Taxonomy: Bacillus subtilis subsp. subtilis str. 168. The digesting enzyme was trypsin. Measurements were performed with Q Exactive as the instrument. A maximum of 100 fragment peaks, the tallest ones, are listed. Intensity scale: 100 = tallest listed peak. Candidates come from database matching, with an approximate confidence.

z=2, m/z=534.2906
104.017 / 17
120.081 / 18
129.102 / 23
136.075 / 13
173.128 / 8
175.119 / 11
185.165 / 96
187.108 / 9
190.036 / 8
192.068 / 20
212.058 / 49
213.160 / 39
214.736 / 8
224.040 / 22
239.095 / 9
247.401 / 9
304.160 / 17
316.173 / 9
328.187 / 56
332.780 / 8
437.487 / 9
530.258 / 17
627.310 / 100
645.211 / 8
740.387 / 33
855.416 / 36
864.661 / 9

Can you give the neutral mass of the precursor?
1066.567 Da; that is (m/z − 1.00728) times 2.

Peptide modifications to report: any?
Nope.

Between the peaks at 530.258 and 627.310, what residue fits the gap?
For a gap of 97.052, the match is proline (P), with residue mass 97.053.

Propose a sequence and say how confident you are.
1. VLDLPPEER - very high

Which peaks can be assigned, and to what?
175.119 [y1]; 185.165 [a2]; 213.160 [b2]; 304.160 [y2]; 328.187 [b3]; 530.258 [y4]; 627.310 [y5]; 740.387 [y6]; 855.416 [y7]